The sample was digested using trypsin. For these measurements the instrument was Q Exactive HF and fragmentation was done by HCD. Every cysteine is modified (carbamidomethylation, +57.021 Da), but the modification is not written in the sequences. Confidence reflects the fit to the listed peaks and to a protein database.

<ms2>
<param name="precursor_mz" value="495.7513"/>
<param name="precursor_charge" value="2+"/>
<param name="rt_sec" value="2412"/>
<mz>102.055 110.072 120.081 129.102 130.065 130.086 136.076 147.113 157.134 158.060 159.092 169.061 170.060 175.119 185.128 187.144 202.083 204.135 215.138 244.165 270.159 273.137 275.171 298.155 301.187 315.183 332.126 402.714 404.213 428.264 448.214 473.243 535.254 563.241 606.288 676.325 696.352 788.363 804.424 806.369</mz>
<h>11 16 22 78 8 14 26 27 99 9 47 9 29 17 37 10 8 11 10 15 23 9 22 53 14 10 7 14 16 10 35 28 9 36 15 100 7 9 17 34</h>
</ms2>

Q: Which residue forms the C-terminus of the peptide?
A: The residue is lysine (K).

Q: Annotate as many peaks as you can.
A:
147.113  y1
204.135  y2
275.171  y3
404.213  y4
535.254  y5
606.288  y6
806.369  y8
185.128  b2
129.102  y1-H2O
130.086  y1-NH3
788.363  y8-H2O
157.134  a2
332.126  int(AME)
102.055  E immonium

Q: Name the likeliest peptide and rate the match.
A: ALEAAMEAGK
Match confidence: secure

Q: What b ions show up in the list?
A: b2.

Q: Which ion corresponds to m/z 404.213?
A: The annotation at m/z 404.213 is y4, which stands for the last 4 residues (EAGK), charge 1+.